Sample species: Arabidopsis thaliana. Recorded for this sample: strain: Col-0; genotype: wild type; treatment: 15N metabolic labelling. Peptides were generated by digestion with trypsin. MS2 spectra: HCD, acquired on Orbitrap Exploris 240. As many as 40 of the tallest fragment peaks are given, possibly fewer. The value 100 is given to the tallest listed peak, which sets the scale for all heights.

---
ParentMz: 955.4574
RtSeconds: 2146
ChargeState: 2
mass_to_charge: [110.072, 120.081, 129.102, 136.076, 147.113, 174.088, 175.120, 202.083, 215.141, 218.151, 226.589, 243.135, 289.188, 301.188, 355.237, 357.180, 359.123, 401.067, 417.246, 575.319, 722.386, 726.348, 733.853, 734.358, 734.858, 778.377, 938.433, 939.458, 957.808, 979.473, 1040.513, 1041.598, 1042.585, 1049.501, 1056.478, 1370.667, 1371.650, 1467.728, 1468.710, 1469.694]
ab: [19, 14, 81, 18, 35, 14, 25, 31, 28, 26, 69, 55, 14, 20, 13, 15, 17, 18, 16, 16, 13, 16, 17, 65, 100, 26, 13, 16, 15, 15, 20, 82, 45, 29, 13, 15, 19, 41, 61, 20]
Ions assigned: y1 147.113 | y2 218.151 | y3 289.188 | y5 417.246 | y7 575.319 | y8 722.386 | y11 1040.513 | y16 2+ 733.853 | b2 243.135 | b3 357.180 | y1-H2O 129.102 | b11-H2O 1056.478 | a2 215.141 | internal GGS 202.083 | imm F 120.081
Putative peptide: LENSPGGSQGFNFSAGAAAK (very high, 99%)
PTMs: none
Formula: C82H124N24O29
Theoretical neutral mass: 1908.8966 Da
Precursor mass error: +1.9 ppm
Intensity explained: 33%
Cleavages seen: 10 of 19
Neutral mass: 1908.900 Da
Order taken from the database: L1-E2, P5-Q9, G10-N12, S14-A15, G16-A17